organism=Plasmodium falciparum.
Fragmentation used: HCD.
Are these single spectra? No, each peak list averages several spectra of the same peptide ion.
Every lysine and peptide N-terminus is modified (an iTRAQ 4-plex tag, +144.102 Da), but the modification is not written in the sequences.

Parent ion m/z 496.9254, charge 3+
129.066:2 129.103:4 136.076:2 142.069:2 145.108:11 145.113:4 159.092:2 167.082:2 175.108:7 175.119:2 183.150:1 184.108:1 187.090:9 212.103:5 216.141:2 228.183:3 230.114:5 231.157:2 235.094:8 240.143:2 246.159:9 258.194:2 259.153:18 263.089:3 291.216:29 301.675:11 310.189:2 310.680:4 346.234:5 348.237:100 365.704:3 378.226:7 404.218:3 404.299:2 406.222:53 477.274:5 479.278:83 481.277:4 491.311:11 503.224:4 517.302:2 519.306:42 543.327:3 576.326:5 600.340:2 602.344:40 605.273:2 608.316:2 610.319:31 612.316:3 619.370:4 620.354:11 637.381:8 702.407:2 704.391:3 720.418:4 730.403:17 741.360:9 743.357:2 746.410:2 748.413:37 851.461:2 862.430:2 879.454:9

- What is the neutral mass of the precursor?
  Using (m/z − 1.00728) × 3, the mass is 1487.754 Da.

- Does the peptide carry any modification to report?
  Negative.

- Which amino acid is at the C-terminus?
  That is lysine (K).

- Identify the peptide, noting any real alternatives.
  NFITQMMMGK
Conf.: very high, 99%

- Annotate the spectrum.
  145.11 intact tag, 212.10 internal TQ-H2O, 230.11 internal TQ, 231.16 a1, 235.09 internal MM-CO, 240.14 y3++, 259.15 b1, 263.09 internal MM, 291.22 y1, 348.24 y2, 378.23 a2, 406.22 b2, 479.28 y3, 491.31 a3, 519.31 b3, 602.34 b4-H2O, 610.32 y4, 620.35 b4, 720.42 a5, 730.40 b5-H2O, 741.36 y5, 748.41 b5, 851.46 a6, 862.43 b6-NH3, 879.45 b6

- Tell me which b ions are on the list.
  b1, b2, b3, b4, b5 and b6.

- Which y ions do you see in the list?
  y1, y2, y3, y4 and y5.

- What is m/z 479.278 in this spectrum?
  What appears at m/z 479.278 is y3, namely the last 3 residues (MGK), charge 1+.